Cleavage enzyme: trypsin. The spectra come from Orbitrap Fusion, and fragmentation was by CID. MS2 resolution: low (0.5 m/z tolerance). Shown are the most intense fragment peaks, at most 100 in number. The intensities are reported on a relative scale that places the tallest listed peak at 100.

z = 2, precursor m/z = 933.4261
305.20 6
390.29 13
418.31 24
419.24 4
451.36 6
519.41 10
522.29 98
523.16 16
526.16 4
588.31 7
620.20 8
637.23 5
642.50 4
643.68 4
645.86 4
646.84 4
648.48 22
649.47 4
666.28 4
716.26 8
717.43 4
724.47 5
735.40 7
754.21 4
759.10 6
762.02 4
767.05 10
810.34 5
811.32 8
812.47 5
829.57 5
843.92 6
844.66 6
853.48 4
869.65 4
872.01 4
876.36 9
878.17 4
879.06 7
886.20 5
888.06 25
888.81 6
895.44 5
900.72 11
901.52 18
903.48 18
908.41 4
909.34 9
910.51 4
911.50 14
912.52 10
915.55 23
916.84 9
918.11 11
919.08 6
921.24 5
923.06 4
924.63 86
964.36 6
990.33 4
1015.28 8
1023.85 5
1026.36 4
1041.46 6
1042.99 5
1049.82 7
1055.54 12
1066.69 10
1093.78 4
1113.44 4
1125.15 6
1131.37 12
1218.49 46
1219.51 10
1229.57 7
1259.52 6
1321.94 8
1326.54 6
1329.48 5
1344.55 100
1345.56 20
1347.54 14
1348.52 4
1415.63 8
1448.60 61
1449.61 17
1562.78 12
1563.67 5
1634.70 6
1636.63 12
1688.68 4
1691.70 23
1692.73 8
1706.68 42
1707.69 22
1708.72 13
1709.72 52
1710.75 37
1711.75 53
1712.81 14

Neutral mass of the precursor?
1864.838 Da, i.e. (m/z − 1.00728) × 2.

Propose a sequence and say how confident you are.
[+304.2071]-LTESC[+57.0215]C[+57.0215]SSDAFER
Est. probability: 99%

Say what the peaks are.
- 1344.55: b9
- 522.29: y4
- 924.63: p-H2O++
- 1448.60: y12
- 1218.49: y10
- 418.31: b1
- 1691.70: b12
- 648.48: b3
- 1345.56: b9 13C
- 1449.61: y12 13C
- 523.16: y4 13C
- 1347.54: y11
- 390.29: a1
- 1562.78: b11
- 1131.37: y9
- 1055.54: b6
- 519.41: b2
- 1219.51: y10 13C
- 1415.63: b10
- 1692.73: b12 13C
- 811.32: y7
- 620.20: y5-NH3
- 735.40: b4
- 1229.57: b8
- 1326.54: b9-H2O
- 451.36: y3
- 812.47: y7 13C
- 724.47: y6
- 895.44: b5
- 1563.67: b11 13C
- 1329.48: y11-H2O
- 637.23: y5
- 649.47: b3 13C
- 1113.44: y9-H2O
- 1348.52: y11 13C
- 419.24: b1 13C

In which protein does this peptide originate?
TATA element modulatory factor (TMF1, P82094), residues 313 to 325.

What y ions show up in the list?
y3, y4, y5, y6, y7, y9, y10, y11 and y12.

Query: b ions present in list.
b1, b2, b3, b4, b5, b6, b8, b9, b10, b11 and b12.